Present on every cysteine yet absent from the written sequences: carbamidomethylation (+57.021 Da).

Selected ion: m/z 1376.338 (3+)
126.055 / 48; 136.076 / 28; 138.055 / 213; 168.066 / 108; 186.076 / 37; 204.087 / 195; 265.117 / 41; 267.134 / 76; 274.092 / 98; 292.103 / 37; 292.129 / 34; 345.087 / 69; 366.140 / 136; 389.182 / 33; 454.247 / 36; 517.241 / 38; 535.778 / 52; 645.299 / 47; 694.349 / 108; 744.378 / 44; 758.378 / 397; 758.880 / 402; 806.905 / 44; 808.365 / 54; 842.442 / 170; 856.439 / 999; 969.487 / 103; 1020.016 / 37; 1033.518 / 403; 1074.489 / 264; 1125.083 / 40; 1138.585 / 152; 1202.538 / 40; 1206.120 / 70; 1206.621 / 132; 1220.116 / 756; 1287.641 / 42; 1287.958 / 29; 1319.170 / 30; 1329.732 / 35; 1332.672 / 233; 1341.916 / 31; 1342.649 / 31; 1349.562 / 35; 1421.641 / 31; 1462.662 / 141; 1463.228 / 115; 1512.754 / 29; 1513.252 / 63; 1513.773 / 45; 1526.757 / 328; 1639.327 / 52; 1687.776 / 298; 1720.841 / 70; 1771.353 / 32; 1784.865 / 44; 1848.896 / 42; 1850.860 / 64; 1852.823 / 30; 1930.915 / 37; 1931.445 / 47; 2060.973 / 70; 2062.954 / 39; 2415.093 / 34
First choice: RIGRFGYGYGPYQPVPEQPLYPQPYQPQYQQYTF via the M+1 peak, probable
Molecular formula: C197H269N47O52
Calculated monoisotopic mass: 4124.9850 Da
Protein match: Statherin (STATH, P02808)
Order taken from the database: R1-G8, G10-Y12, P16-E17, P19-L20, P22-Q23, P24-Y25, P27-Q28, T33-F34
Matched peaks:
126.055 / 48 = unassigned; 136.076 / 28 = Imm-Y; 138.055 / 213 = unassigned; 168.066 / 108 = unassigned; 186.076 / 37 = unassigned; 204.087 / 195 = unassigned; 265.117 / 41 = int. YT; 267.134 / 76 = y2; 274.092 / 98 = unassigned; 292.103 / 37 = unassigned; 292.129 / 34 = int. YQ; 345.087 / 69 = unassigned; 366.140 / 136 = unassigned; 389.182 / 33 = int. PYQ; 454.247 / 36 = b8^2; 517.241 / 38 = int. QPYQ; 535.778 / 52 = b9^2; 645.299 / 47 = int. PQYQQ; 694.349 / 108 = b12^2; 744.378 / 44 = unassigned; 758.378 / 397 = b13^2; 758.880 / 402 = b13^2 13C; 806.905 / 44 = b14^2; 808.365 / 54 = int. PQYQQY; 842.442 / 170 = unassigned; 856.439 / 999 = b15^2; 969.487 / 103 = b17^2; 1020.016 / 37 = unassigned; 1033.518 / 403 = b18^2; 1074.489 / 264 = y8; 1125.083 / 40 = unassigned; 1138.585 / 152 = b20^2; 1202.538 / 40 = y9; 1206.120 / 70 = unassigned; 1206.621 / 132 = b11-H2O; 1220.116 / 756 = b21^2; 1287.641 / 42 = unassigned; 1287.958 / 29 = unassigned; 1319.170 / 30 = unassigned; 1329.732 / 35 = unassigned; 1332.672 / 233 = b23^2; 1341.916 / 31 = unassigned; 1342.649 / 31 = unassigned; 1349.562 / 35 = unassigned; 1421.641 / 31 = unassigned; 1462.662 / 141 = y11; 1463.228 / 115 = unassigned; 1512.754 / 29 = unassigned; 1513.252 / 63 = unassigned; 1513.773 / 45 = unassigned; 1526.757 / 328 = b26^2; 1639.327 / 52 = b28^2; 1687.776 / 298 = y13; 1720.841 / 70 = b29^2; 1771.353 / 32 = unassigned; 1784.865 / 44 = b30^2; 1848.896 / 42 = b31^2; 1850.860 / 64 = unassigned; 1852.823 / 30 = unassigned; 1930.915 / 37 = unassigned; 1931.445 / 47 = unassigned; 2060.973 / 70 = y16; 2062.954 / 39 = unassigned; 2415.093 / 34 = unassigned

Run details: Species of origin: Homo sapiens. Conditions of this sample: material: cells; strain: 143B.TK- and its rho0 derivative (mixed); method: SILAC labelling, Q Exactive; silac mix: rho0 cells versus parental 143B.TK- cells; extract: TiO2 phosphopeptide enrichment. Ions fragmented via HCD.